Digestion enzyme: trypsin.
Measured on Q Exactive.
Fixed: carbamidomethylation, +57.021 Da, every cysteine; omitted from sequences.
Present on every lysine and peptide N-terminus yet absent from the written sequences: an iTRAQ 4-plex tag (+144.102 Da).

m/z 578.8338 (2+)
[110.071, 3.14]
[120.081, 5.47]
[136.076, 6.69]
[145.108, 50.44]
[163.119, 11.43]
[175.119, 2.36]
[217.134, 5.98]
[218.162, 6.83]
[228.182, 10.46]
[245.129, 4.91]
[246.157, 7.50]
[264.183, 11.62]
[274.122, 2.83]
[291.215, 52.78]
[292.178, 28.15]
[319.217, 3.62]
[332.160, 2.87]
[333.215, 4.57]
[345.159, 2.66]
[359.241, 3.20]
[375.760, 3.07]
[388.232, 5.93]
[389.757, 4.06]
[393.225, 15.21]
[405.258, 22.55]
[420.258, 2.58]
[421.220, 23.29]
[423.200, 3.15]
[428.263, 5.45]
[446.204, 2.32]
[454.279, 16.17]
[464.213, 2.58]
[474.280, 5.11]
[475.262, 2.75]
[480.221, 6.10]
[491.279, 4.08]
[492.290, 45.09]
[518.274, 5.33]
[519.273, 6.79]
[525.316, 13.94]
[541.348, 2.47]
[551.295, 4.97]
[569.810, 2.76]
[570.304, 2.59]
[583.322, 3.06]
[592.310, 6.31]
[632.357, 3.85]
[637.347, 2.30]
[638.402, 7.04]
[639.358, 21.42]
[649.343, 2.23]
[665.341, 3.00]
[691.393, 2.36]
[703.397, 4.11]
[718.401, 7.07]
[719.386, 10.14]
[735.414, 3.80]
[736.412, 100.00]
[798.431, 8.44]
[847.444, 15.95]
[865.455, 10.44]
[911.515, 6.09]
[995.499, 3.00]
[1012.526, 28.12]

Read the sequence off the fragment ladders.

Precursor at m/z 578.8338 and 2+, hence neutral mass 1155.653 Da.

y fragments, read from the C-terminus, starting with one water and one proton (19.018):
y1 291.215: +272.197 = K(+144.10)
y2 454.279: +163.064 = Y
y3 525.316: +71.037 = A
y4 638.402: +113.086 = L/I
y5 798.431: +160.029 = C(+57.02)
y6 911.515: +113.084 = L/I
Step from the final y ion to the whole peptide (MH+): 245.15 = T with the terminal +144.10

In the b series, reading runs from the N-terminus and begins at a proton (1.007):
b1 246.157: +245.150 = T with the terminal +144.10
b2 359.241: +113.084 = L/I
b3 519.273: +160.032 = C(+57.02)
b4 632.357: +113.084 = L/I
b5 703.397: +71.040 = A
Interval from the last b ion to the full peptide (MH+ less H2O): 435.25 = a gap that fits K(+144.10) + Y (order open)

matched_peptide = TLCLAYK; calculated_mass = 1155.657 Da. The masses do not tell L from I, so that choice is not read from the ladders.

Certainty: 0.99
Identified fragments: 136.076: Imm-Y, 145.108: tag ion, 218.162: a1, 246.157: b1, 291.215: y1, 345.159: CLA internal, 359.241: b2, 454.279: y2, 491.279: a3, 519.273: b3, 525.316: y3, 632.357: b4, 638.402: y4, 703.397: b5, 798.431: y5, 911.515: y6